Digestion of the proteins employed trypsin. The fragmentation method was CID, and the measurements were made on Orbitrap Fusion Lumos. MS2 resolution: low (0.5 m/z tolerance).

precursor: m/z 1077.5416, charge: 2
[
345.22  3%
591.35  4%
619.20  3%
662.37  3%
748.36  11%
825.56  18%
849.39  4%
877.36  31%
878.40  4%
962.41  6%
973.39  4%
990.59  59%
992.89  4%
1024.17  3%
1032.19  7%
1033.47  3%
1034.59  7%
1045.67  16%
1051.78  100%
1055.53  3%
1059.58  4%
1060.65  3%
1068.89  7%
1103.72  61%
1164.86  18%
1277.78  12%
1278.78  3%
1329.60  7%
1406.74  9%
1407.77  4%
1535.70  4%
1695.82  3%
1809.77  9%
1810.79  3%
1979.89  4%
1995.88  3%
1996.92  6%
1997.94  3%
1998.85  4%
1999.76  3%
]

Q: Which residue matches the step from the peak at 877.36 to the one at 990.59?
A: The step is 113.23; leucine or isoleucine (L/I) has residue mass 113.08 and matches it.

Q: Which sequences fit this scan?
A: {"[TMT6plex]-DNC[Carbamidomethyl]EELIPEYLNFIR": 0.99}

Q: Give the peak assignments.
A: 662.37 y5, 825.56 y6, 1051.78 y8, 1164.86 y9, 1277.78 y10, 1406.74 y11, 1535.70 y12, 1695.82 y13, 1809.77 y14, 345.22 b1, 619.20 b3, 748.36 b4, 877.36 b5, 990.59 b6, 1103.72 b7, 1329.60 b9, 1979.89 b14, 1033.47 y8-H2O, 1034.59 y8-NH3, 973.39 b6-NH3, 591.35 a3, 849.39 a5, 962.41 a6, 878.40 b5 isotope, 1278.78 y10 isotope, 1407.77 y11 isotope, 1810.79 y14 isotope